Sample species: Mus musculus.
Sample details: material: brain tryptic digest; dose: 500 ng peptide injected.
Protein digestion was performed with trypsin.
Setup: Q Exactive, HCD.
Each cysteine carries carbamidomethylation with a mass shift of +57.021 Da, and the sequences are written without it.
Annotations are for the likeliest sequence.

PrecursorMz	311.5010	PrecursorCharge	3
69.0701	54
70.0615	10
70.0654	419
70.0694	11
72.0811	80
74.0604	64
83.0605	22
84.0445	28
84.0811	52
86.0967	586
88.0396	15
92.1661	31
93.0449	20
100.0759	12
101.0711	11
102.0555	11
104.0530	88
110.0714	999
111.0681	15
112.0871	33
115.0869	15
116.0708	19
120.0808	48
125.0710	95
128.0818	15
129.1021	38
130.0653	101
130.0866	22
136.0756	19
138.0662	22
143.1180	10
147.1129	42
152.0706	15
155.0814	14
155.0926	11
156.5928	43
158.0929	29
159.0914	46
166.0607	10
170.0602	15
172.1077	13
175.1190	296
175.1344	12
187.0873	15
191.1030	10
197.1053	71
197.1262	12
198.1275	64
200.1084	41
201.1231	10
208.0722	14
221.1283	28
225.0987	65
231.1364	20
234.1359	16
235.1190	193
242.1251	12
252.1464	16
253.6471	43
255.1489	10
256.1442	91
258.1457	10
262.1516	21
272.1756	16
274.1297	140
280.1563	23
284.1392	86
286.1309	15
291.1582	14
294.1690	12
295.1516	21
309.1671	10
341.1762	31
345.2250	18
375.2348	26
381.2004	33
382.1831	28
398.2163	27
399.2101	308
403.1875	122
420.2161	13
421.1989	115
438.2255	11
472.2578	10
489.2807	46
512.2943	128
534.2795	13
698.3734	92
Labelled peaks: immonium P (70.0654) | immonium L/I (86.0967) | immonium H (110.0714) | immonium R-NH3 (112.0871) | y(2)++ (156.5928) | y(1)-NH3 (158.0929) | immonium W (159.0914) | y(1) (175.1190) | y(3)-H2O++ (191.1030) | internal-SH-CO (197.1053) | y(3)++ (200.1084) | internal-IS (201.1231) | internal-SH (225.0987) | b(2) (235.1190) | internal-PW-CO (256.1442) | internal-PW (284.1392) | y(2)-H2O (294.1690) | y(2)-NH3 (295.1516) | y(5)-NH3++ (341.1762) | y(3)-H2O (381.2004) | y(3)-NH3 (382.1831) | y(6)++ (398.2163) | y(3) (399.2101) | b(3)-H2O (403.1875) | b(3) (421.1989) | y(4) (512.2943) | b(4) (534.2795) | y(5) (698.3734)
Proposed peptide: HPWISHR, 99%
Chemical formula: C43H61N15O9
Calculated mass: 931.4777 Da
Precursor error: +3.7 ppm
Explained intensity: 70%
Protein: Calcium/calmodulin-dependent protein kinase type II subunit alpha (Camk2a, P11798)
Residues: 268-274
Protein's organism: Mus musculus